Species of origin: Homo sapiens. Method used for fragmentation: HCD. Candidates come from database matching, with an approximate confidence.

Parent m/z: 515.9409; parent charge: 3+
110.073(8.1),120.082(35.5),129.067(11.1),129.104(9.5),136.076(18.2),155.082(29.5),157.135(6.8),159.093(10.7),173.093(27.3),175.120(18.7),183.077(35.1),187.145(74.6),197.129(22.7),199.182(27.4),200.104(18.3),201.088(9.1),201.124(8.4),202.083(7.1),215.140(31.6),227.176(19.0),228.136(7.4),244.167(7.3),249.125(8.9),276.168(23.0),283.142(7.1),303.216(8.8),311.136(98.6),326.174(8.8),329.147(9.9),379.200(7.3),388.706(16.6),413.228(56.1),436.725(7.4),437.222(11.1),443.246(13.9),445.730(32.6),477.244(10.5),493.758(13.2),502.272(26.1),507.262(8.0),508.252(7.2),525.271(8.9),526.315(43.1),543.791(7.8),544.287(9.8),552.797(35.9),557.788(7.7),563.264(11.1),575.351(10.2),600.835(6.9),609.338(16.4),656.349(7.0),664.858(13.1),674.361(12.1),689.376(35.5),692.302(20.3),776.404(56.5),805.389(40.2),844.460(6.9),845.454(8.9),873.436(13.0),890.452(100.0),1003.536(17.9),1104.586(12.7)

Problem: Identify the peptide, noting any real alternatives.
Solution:
* EAQLTLNSYIHTR 0.99

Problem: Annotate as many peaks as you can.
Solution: 110.073 = imm(H) | 136.076 = imm(Y) | 173.093 = a2 | 175.120 = y1 | 183.077 = b2-H2O | 187.145 = int(LT-CO) | 197.129 = int(LT-H2O) | 200.104 = int(AQ) | 201.088 = b2 | 202.083 = int(NS) | 215.140 = int(LT) | 228.136 = int(LN) | 276.168 = y2 | 311.136 = b3-H2O | 329.147 = b3 | 388.706 = y6++ | 413.228 = y3 | 436.725 = y7-H2O++ | 445.730 = y7++ | 493.758 = y8-NH3++ | 502.272 = y8++ | 525.271 = b5-H2O | 526.315 = y4 | 543.791 = y9-H2O++ | 544.287 = y9-NH3++ | 552.797 = y9++ | 609.338 = y10++ | 664.858 = y11-NH3++ | 689.376 = y5 | 776.404 = y6 | 890.452 = y7 | 1003.536 = y8 | 1104.586 = y9

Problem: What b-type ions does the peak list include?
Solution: b2 and b3.